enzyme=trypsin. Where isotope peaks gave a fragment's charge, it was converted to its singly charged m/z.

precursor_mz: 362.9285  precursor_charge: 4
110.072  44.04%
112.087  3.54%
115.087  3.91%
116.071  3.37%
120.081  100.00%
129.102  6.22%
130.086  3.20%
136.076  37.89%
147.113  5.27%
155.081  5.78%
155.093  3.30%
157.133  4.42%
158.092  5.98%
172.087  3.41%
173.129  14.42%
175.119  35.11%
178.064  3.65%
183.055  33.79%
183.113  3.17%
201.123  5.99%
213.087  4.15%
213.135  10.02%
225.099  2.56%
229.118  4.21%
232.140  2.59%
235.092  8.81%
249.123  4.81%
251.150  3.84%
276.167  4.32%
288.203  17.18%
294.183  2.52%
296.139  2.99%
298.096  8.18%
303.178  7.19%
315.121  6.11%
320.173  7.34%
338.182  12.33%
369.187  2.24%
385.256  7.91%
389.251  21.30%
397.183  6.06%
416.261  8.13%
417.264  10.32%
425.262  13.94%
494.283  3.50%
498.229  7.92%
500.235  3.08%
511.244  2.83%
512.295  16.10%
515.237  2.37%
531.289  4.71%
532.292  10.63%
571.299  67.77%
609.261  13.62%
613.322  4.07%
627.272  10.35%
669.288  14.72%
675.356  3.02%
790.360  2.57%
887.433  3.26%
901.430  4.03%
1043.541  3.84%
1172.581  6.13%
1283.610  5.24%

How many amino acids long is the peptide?
The peptide has 11 residues.

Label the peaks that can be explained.
y1 +R = 175.119, y2 +L = 288.203, y3 +H = 425.262, y3++ = 213.135, y4 +S = 512.295, y5 +Y = 675.356, y5++ = 338.182, y7 +PD = 887.433, y8 +R = 1043.541, y9 +E = 1172.581, y1-NH3 = 158.092, y4-H2O = 494.283, y10-H2O = 1283.610, a2 = 249.123, internal PD = 213.087, internal SH = 225.099, internal HL = 251.150, internal RPD = 369.187, internal ERPD = 498.229, immonium H = 110.072, immonium R-NH3 = 112.087, immonium F = 120.081, immonium Y = 136.076

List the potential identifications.
FEERPDYSHLR, secure

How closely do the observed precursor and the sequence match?
The expected m/z is 362.9284, making the error +0.3 ppm.

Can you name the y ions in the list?
y1, y2, y3, y4, y5, y7, y8 and y9.

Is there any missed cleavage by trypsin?
None.

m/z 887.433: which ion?
m/z: 887.433 | Ion: y7 | Description: the last 7 residues (PDYSHLR), charge 1+